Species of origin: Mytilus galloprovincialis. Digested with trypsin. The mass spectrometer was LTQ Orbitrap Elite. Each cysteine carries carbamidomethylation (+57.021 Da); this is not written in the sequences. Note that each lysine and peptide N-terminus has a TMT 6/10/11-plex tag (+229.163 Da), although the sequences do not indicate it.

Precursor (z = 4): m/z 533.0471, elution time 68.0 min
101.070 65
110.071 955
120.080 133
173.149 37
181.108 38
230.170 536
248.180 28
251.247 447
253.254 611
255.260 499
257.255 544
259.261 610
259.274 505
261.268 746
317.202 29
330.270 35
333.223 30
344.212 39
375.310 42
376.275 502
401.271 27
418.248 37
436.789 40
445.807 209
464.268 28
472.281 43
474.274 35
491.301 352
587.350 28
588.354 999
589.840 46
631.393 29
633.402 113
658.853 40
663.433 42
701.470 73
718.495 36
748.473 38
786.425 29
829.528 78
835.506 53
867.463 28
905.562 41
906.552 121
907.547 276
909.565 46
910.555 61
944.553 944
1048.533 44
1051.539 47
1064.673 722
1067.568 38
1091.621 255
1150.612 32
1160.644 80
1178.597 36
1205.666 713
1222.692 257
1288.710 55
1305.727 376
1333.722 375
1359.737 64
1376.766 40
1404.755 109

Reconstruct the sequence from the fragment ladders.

A neutral mass of 2128.159 Da follows from the precursor at m/z 533.0471 with charge 4+.

y series, reading in from the C-terminus, initial value water plus a proton (19.018):
y1 376.275: +357.257 = K(+229.16)
y2 491.301: +115.026 = D
y3 588.354: +97.053 = P
End of the y ladder to MH+: 1540.81 = a stretch of undetermined residues

b-ion series, N-terminus onward, starting at 1.007 (a proton):
b1 344.212: +343.205 = N with the terminal +229.16
b2 701.470: +357.258 = K(+229.16)
b3 829.528: +128.058 = Q
b4 944.553: +115.025 = D
b5 1091.621: +147.068 = F
b6 1205.666: +114.045 = N
b7 1333.722: +128.056 = Q
b8 1404.755: +71.033 = A

From b 1404.755, y 588.354 and the neutral mass: 137.06 = H

The peptide that matches is NKQDFNQAHPDK, with a calculated mass of 2128.163 Da.

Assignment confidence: near certain, 99%
Labelled peaks:
m/z 101.070: immonium Q
m/z 110.071: immonium H
m/z 120.080: immonium F
m/z 230.170: whole tag
m/z 344.212: b1
m/z 376.275: y1
m/z 464.268: b4-NH3^2
m/z 474.274: y2-NH3
m/z 491.301: y2
m/z 588.354: y3
m/z 658.853: b7-NH3^2
m/z 701.470: b2
m/z 829.528: b3
m/z 944.553: b4
m/z 1091.621: b5
m/z 1205.666: b6
m/z 1305.727: a7
m/z 1333.722: b7
m/z 1376.766: a8
m/z 1404.755: b8